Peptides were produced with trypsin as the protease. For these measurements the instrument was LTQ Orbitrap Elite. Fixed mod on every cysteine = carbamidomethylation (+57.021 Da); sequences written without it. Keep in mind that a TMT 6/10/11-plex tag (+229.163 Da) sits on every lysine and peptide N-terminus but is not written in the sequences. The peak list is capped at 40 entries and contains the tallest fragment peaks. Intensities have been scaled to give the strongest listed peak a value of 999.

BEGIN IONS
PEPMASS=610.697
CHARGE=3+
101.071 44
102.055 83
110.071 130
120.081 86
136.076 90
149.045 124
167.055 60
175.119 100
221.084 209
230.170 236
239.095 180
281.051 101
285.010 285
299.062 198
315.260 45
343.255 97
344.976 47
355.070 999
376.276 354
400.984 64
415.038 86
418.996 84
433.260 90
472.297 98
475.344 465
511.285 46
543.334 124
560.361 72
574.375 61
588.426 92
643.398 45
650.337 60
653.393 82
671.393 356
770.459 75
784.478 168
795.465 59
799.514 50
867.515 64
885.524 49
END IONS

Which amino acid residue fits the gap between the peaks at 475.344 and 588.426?
A gap of 113.082 fits leucine or isoleucine (L/I), residue mass 113.084.

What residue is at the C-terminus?
Lysine, K.

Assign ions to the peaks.
mz,ion
475.344,y2
671.393,b4
376.276,y1
230.170,cleaved tag
784.478,b5
543.334,b3
472.297,b2
343.255,b1
588.426,y3
102.055,imm. E
867.515,b6-18
885.524,b6
315.260,a1
643.398,a4
101.071,imm. Q

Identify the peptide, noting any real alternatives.
LEAQLTENNIVK (confidence 99%)

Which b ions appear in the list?
b1, b2, b3, b4, b5 and b6.